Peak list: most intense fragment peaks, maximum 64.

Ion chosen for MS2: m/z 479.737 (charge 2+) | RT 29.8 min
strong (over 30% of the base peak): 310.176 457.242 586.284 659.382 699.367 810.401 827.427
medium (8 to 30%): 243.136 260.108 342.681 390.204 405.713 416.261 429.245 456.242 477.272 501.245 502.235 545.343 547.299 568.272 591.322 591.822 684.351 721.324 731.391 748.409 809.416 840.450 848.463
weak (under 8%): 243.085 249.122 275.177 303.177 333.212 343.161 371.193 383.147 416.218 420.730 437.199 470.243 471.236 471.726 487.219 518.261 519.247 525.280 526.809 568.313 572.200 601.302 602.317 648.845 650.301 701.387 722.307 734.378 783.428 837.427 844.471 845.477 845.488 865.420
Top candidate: MQIEFYK
Confidence in the match: 0.99
Mods: none; Bond coverage: 5 of 6; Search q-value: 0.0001; Order taken from the database: Y6-K7
Interpreted peaks: y2 (310.176), y3 (457.242), y4 (586.284), y5 (699.367), y6 (827.427), b2 (260.108), b4 (502.235), y4-H2O (568.272), y6-H2O (809.416), y6-NH3 (810.401), internal QIE (371.193), internal IEF (390.204), internal QIEF (518.261)

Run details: organism=Flavobacterium sp. F52. Sample conditions: material: whole cells; medium: minimal A medium with glucose. Digestion: trypsin. Spectrometer: Orbitrap Fusion.